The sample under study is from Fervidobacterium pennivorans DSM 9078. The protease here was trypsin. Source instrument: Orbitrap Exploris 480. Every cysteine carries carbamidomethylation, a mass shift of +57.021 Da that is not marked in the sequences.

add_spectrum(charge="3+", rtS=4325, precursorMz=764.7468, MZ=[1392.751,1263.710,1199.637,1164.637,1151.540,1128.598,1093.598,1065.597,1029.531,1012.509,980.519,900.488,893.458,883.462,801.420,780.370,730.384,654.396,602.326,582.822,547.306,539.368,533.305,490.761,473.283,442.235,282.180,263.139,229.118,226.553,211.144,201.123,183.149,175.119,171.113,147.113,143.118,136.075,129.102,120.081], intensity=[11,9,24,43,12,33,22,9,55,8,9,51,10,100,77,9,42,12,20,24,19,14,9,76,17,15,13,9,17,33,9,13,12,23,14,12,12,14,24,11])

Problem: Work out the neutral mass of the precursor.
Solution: Applying (m/z − 1.00728) × 3 yields 2291.219 Da.

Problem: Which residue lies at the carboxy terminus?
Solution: That is arginine (R).

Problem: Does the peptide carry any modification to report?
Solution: Negative.

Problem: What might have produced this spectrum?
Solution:
#1 RVLAVDNDPLAVEVAQENALR (prob. 99%)

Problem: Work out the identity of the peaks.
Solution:
883.46,b8
801.42,y7
490.76,b9++
1029.53,y9
900.49,y8
1164.64,b11
730.38,y6
1128.60,y10
582.82,b11++
1199.64,y11
175.12,y1
1093.60,b10
602.33,y5
547.31,b10++
229.12,int(VE)
473.28,y4
442.24,b8++
539.37,b5
171.11,int(AV)
201.12,int(VE-CO)
282.18,int(PLA)
654.40,b6
143.12,int(AV-CO)
183.15,int(PL-CO)
1392.75,b13
120.08,b2-NH3++
980.52,b9
211.14,int(PL)
1263.71,b12
1012.51,y9-NH3

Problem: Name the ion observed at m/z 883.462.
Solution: The signal at m/z 883.462 is annotated b8: the first 8 residues (RVLAVDND), charge 1+.

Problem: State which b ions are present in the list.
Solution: b5, b6, b8, b9, b10, b11, b12 and b13.